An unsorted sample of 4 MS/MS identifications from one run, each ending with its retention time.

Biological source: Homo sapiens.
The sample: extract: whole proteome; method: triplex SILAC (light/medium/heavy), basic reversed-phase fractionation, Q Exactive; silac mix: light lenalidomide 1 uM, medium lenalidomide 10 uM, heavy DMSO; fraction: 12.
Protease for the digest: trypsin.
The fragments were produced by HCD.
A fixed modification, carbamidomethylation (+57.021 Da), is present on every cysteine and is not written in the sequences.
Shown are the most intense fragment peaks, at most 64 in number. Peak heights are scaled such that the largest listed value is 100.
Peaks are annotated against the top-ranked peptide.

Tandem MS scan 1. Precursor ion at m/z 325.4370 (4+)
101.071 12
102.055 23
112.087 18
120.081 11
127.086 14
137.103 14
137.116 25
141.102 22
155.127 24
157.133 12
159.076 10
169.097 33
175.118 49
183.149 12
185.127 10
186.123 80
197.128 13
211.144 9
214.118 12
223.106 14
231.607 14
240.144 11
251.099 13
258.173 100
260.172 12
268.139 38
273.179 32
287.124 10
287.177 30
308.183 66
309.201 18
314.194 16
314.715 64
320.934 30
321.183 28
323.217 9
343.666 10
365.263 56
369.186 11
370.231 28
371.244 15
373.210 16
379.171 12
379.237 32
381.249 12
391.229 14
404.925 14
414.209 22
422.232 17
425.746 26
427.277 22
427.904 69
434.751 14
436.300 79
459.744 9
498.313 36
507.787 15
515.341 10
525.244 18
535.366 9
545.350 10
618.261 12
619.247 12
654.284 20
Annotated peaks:
- a1, 101.071
- immonium E, 102.055
- immonium R-NH3, 112.087
- y1, 175.118
- y4²⁺, 258.173
- b2-NH3, 268.139
- y2-NH3, 314.194
- y5²⁺, 314.715
- prec-H2O⁴⁺, 320.934
- prec-NH3⁴⁺, 321.183
- y6-H2O²⁺, 370.231
- y6²⁺, 379.237
- b3, 414.209
- y3-NH3, 427.277
- y7-NH3²⁺, 434.751
- y4-NH3, 498.313
- y8²⁺, 507.787
- y4, 515.341
- b4-NH3, 525.244
- b5-NH3, 654.284
Proposed peptides:
* QREQEIALRR (0.99)
Eluted at 18.6 min

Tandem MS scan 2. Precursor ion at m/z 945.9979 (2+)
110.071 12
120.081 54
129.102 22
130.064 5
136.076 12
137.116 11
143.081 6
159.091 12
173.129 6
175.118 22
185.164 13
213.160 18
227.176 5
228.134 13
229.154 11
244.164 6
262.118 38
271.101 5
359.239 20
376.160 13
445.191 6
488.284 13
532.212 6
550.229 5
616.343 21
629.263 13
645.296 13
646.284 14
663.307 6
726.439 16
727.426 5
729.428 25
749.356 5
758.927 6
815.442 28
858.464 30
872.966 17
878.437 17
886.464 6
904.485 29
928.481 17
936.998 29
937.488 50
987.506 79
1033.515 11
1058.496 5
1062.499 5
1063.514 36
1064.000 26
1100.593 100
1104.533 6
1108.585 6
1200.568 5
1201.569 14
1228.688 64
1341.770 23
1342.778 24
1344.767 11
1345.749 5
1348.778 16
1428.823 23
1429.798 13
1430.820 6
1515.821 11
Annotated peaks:
- immonium F, 120.081
- y1, 175.118
- b2, 262.118
- y3, 359.239
- b3, 376.160
- y4, 488.284
- b5-H2O, 532.212
- b5, 550.229
- y5, 616.343
- b6-H2O, 645.296
- b6-NH3, 646.284
- b6, 663.307
- y6, 729.428
- y14²⁺, 815.442
- y7, 858.464
- b8, 904.485
- prec-H2O²⁺, 936.998
- prec-NH3²⁺, 937.488
- y8, 987.506
- y9, 1100.593
- y10, 1228.688
- y11, 1341.770
- y11 isotope, 1342.778
- y13, 1515.821
Proposed peptides:
* FNNSSLKIEELQEALR (0.99)
Eluted at 66.3 min

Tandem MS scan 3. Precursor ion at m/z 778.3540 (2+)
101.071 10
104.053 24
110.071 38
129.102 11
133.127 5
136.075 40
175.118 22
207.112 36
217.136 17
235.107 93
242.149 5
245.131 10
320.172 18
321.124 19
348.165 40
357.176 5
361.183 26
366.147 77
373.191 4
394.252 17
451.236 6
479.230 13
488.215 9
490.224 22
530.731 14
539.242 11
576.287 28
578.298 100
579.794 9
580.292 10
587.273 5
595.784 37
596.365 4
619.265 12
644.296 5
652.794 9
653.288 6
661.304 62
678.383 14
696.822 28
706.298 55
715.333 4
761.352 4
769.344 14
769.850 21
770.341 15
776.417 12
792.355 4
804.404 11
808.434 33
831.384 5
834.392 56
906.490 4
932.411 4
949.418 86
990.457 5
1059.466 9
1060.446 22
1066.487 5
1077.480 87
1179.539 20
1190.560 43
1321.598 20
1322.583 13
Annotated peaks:
- immonium Q, 101.071
- immonium M, 104.053
- immonium Y, 136.075
- y1, 175.118
- a2, 207.112
- int(ML-CO), 217.136
- b2, 235.107
- int(LQ), 242.149
- int(ML), 245.131
- int(LQD), 357.176
- y3, 361.183
- b3, 366.147
- int(MLQ), 373.191
- a4, 451.236
- b4, 479.230
- int(MLQD), 488.215
- y4, 490.224
- y9-NH3²⁺, 530.731
- y9²⁺, 539.242
- y10-NH3²⁺, 587.273
- y10²⁺, 595.784
- y5, 619.265
- y11-NH3²⁺, 652.794
- y11²⁺, 661.304
- y12²⁺, 696.822
- y6, 706.298
- prec-H2O²⁺, 769.344
- prec-H2O²⁺ isotope, 769.850
- y7, 834.392
- y8, 949.418
- y9-H2O, 1059.466
- y9-NH3, 1060.446
- b9, 1066.487
- y9, 1077.480
- y10, 1190.560
- y11, 1321.598
Proposed peptides:
* YAMLQDKSEEGER (0.99)
Eluted at 26.6 min

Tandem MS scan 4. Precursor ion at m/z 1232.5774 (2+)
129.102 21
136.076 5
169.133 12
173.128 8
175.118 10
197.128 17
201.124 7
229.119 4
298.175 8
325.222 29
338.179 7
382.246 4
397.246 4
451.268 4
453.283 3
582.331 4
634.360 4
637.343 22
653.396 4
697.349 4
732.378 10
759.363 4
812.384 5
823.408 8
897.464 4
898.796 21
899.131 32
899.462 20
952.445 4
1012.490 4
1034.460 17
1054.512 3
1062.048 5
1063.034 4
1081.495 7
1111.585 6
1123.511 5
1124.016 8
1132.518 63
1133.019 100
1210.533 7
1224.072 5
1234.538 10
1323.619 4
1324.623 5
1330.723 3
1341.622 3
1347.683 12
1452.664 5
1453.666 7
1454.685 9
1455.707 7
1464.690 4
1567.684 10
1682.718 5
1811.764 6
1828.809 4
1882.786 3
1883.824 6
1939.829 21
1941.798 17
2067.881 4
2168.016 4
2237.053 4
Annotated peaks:
- immonium Y, 136.076
- int(PV-CO), 169.133
- a2, 173.128
- y1, 175.118
- int(PV), 197.128
- b2, 201.124
- b3, 298.175
- int(PVK), 325.222
- y2, 338.179
- int(PVKG), 382.246
- b4, 397.246
- y3, 451.268
- int(PVKGA), 453.283
- y4, 637.343
- b7, 653.396
- y6, 823.408
- b9, 897.464
- y7, 952.445
- b10, 1012.490
- y17²⁺, 1034.460
- y8, 1081.495
- b11-H2O, 1123.511
- y19-NH3²⁺, 1124.016
- y19²⁺, 1132.518
- y19²⁺ isotope, 1133.019
- y9, 1210.533
- prec-NH3²⁺, 1224.072
- y10, 1323.619
- y10 isotope, 1324.623
- y11, 1452.664
- y11 isotope, 1453.666
- y12, 1567.684
- y13, 1682.718
- y14, 1811.764
- y15, 1882.786
- y16, 1939.829
- y17, 2067.881
Proposed peptides:
* SIPVKGAEDDELEEEADWIYR (0.99)
Eluted at 71.1 min